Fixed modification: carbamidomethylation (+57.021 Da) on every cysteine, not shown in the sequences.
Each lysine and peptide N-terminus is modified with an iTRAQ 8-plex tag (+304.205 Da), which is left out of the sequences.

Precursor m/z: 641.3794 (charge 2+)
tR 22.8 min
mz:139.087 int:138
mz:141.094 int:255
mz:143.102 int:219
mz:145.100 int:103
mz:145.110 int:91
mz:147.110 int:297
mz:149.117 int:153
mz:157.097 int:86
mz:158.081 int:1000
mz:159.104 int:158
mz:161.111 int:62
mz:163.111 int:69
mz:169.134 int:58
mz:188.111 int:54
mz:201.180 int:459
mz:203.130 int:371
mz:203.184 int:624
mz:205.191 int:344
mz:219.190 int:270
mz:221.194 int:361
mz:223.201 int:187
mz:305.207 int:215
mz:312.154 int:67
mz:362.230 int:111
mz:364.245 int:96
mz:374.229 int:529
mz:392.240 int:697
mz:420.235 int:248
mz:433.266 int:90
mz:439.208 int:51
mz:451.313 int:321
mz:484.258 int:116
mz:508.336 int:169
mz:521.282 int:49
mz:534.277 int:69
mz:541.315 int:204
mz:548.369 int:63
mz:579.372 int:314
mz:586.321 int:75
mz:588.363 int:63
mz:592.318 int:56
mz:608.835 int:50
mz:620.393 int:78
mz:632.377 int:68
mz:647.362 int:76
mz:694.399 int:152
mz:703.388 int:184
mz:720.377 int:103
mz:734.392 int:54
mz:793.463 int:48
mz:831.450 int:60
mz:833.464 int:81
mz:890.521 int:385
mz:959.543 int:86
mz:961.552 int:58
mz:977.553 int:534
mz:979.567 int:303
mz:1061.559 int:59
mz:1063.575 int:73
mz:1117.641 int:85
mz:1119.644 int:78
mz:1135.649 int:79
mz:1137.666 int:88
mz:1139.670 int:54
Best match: SPVDAGK, probability 0.99
Molecular formula: C42[13C]14H96N14[15N]2O17
Calculated mass: 1280.7550 Da
Precursor error: -8.4 ppm
Cleavages seen: 6 of 6
Neutral mass: 1280.744 Da
Order not fixed by the main ion series: none
Matched peaks: 312.154 internal PVD; 364.245 a1; 392.240 b1; 451.313 y1; 508.336 y2; 579.372 y3; 588.363 b3; 632.377 precursor-H2O++; 694.399 y4; 703.388 b4; 793.463 y5; 831.450 b6; 890.521 y6

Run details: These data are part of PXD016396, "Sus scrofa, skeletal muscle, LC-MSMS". Taxonomy: Sus scrofa domesticus. Sample details: run type: fraction series; strain: Duroc x Landrace x Large White crossbred; material: longissimus dorsi skeletal muscle; multiplexed diets: control (1.31% lysine), lysine deficiency (0.83% lysine), lysine rescue, pooled reference; fraction: 8. enzyme=trypsin. Fragmentation by HCD; spectra measured on Orbitrap Fusion.